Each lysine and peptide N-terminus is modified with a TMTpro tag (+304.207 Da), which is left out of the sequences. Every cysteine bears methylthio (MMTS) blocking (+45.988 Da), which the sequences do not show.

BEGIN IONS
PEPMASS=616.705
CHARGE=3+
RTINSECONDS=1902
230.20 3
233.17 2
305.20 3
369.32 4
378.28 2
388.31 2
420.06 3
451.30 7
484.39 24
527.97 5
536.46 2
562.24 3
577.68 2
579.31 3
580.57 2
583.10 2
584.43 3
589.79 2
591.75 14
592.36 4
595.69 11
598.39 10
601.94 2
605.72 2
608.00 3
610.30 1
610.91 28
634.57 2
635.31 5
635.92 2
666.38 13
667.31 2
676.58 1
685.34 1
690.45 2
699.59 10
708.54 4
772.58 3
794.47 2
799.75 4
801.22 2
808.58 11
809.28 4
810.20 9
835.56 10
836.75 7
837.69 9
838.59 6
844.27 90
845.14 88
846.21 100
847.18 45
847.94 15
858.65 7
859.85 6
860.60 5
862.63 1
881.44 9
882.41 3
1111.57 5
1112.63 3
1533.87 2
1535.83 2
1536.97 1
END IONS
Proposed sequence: KTESQSQK (99%)
Mods: only the fixed ones; Calculated monoisotopic mass: 1847.0934 Da; Cleavages seen: 7 of 7; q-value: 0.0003; From protein: Protein ELYS (AHCTF1, Q8WYP5); Residues: 2051-2058; Species: Homo sapiens; Neutral mass: 1847.093 Da
Peaks accounted for:
prec-H2O^3	610.91
b3^2	484.39
b5^2	591.75
y3	666.38
b7^2	699.59
y5	881.44
y1	451.30
b2	838.59
y7	1111.57
b4^2	527.97
b6^2	635.31
b1^2	369.32
y5 13C	882.41
y2	579.31
y7 13C	1112.63
y2-NH3	562.24
y4	794.47
b7-H2O^2	690.45
y3 13C	667.31

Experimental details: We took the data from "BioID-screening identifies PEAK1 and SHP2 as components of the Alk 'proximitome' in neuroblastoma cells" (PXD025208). The biological material was derived from Homo sapiens. Sample conditions: strain: neuroblastoma cell line expressing inducible ALK-BirA*; material: cells; extract: streptavidin pull-down of biotinylated proteins. The proteins underwent trypsin digestion. The fragmentation method was CID, and the measurements were made on Orbitrap Fusion Lumos. Low-resolution MS/MS; allow 0.5 m/z on fragment masses.